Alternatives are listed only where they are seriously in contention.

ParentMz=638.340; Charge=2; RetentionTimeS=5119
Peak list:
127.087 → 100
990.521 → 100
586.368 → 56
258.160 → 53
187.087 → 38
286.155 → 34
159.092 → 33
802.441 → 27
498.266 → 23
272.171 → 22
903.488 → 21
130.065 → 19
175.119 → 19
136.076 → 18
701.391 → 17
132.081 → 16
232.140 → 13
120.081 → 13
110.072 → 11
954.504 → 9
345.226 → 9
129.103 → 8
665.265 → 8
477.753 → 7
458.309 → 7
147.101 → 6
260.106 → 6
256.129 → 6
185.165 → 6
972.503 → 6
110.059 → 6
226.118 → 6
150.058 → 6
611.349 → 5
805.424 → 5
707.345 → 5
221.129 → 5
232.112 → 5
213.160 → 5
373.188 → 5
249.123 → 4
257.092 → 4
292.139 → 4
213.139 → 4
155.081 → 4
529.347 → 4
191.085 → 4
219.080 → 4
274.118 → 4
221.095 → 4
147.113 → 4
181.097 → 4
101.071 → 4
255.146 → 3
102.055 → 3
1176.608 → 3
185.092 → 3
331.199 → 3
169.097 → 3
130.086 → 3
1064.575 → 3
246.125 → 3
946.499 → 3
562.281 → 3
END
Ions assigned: immonium W 159.092, y1 175.119, y2 232.140, int. WS-CO 246.125, a2 258.160, int. WS 274.118, b2 286.155, y3 345.226, b3 373.188, y4 458.309, y5 529.347, y6 586.368, y7 701.391, y8 802.441, y9 903.488, y10-H2O 972.503, y10 990.521, y11 1176.608
Best match: VWSTTDGALLGR (confidence 99%)
Modified residues: none
Molecular formula: C56H90N16O18
Cleavages seen: 11 of 11
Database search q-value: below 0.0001
Order not fixed by the main ion series: none

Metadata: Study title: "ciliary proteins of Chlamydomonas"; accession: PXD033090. Biological source: Chlamydomonas reinhardtii. Protein digestion was performed with trypsin. MS2 spectra: HCD, acquired on Q Exactive HF.